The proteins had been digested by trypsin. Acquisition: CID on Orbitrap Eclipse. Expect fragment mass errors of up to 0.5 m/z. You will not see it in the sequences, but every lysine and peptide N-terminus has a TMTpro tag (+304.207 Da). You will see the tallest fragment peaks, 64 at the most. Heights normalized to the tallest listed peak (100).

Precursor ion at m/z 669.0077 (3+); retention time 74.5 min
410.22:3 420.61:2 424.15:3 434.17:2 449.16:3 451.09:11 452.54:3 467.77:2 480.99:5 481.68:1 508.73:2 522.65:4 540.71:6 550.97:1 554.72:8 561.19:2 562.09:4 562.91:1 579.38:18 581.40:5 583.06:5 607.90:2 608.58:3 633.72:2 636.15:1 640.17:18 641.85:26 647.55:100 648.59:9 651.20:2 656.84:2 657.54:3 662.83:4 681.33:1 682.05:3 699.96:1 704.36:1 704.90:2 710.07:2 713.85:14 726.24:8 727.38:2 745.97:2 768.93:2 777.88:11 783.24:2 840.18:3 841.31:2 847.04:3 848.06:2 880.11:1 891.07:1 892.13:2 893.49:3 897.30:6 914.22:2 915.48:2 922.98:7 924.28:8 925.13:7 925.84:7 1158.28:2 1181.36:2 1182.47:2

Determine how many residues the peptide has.
12 residues in total.

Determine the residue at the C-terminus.
Residue: lysine (K).

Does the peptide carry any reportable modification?
Yes, namely oxidation on M2.

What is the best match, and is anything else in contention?
1) EM[+15.9949]EHGGFGNFQK - 0.99

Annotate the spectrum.
y4^2+ (420.61), b4^2+ (424.15), y5^2+ (449.16), y1 (451.09), b5^2+ (452.54), b6^2+ (480.99), y6^2+ (522.65), b7^2+ (554.72), y2 (579.38), b8^2+ (583.06), b9^2+ (640.17), b10^2+ (713.85), y3 (726.24), y3 isotope (727.38), b11^2+ (777.88), y4 (840.18), y4 isotope (841.31), b4 (847.04), b4 isotope (848.06), y5 (897.30)

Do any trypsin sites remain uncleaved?
Count: 0.

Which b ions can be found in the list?
b4, b5, b6, b7, b8, b9, b10 and b11.

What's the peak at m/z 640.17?
Ion: b9^2+. m/z: 640.17. Corresponds to the first 9 residues (EMEHGGFGN), charge 2+.

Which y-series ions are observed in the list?
y1, y2, y3, y4, y5 and y6.